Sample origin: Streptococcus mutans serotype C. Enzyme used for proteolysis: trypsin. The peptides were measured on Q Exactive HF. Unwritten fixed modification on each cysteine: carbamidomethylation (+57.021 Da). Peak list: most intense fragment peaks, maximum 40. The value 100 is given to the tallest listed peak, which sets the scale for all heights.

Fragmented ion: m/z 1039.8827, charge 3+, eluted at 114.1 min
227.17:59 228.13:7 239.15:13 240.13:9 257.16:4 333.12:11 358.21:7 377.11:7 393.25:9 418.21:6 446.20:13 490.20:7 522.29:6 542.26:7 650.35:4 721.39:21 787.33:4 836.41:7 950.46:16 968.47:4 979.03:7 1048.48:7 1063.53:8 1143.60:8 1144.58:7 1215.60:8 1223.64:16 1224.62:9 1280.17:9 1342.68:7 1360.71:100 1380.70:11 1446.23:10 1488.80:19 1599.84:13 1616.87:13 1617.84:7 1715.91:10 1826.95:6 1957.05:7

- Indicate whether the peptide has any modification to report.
  The answer is no.

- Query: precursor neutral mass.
  The expression (m/z − 1.00728) × 3 evaluates to 3116.626 Da.

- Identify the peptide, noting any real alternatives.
    IIMSNLCSEILQVQKPSLINDAQEFVK - 0.99

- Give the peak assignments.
  - 393.25: y3
- 522.29: y4
- 650.35: y5
- 721.39: y6
- 836.41: y7
- 950.46: y8
- 1063.53: y9
- 1360.71: y12
- 1488.80: y13
- 1616.87: y14
- 1715.91: y15
- 1957.05: y17
- 979.03: y17²⁺
- 1143.60: y20²⁺
- 1223.64: y21²⁺
- 1280.17: y22²⁺
- 1380.70: y24²⁺
- 1446.23: y25²⁺
- 227.17: b2
- 358.21: b3
- 1048.48: b9
- 1342.68: y12-H2O
- 1599.84: y14-NH3
- 1826.95: y16-NH3
- 542.26: b5-NH3
- 228.13: int. NL
- 257.16: int. QK
- 333.12: int. MSN
- 377.11: int. CSE
- 446.20: int. IMSN
- 490.20: int. LCSE

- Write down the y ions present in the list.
  y3, y4, y5, y6, y7, y8, y9, y12, y13, y14, y15, y17, y20, y21, y22, y24 and y25.

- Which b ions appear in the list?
  b2, b3 and b9.

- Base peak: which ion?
  Ion y12 is the peak at m/z 1360.71: the last 12 residues (PSLINDAQEFVK), charge 1+.

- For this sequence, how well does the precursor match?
  Referenced to the computed m/z of 1039.8823, the error is +0.4 ppm.